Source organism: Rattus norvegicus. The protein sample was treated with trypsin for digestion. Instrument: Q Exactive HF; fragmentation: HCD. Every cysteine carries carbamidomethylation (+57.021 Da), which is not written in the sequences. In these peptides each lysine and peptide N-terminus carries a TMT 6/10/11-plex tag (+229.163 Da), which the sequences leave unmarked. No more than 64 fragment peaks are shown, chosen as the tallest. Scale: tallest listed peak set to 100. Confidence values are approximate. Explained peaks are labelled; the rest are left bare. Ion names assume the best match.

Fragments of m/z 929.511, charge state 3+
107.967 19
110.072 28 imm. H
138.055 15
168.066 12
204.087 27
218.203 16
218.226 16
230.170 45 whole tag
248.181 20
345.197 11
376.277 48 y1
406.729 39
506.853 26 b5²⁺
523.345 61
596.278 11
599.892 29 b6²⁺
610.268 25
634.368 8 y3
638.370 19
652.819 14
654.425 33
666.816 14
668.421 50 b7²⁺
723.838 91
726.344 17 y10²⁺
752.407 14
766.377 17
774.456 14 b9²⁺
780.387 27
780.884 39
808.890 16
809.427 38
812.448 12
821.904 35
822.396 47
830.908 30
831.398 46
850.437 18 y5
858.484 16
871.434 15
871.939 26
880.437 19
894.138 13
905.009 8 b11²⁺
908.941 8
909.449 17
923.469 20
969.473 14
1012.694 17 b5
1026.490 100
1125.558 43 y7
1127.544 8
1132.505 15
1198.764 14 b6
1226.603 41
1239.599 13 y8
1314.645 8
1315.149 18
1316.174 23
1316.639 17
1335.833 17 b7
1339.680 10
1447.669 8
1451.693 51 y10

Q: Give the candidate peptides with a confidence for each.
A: KLALQWHPDNFQSEEEK, 0.99
Looks chimeric with: DRVPDSCCINITVGCGNDFK, charge 3, m/z 929.12; its peaks: y2 523.345, y3 638.370, b5 812.448, y6 969.473, y7 1026.490, y9 1226.603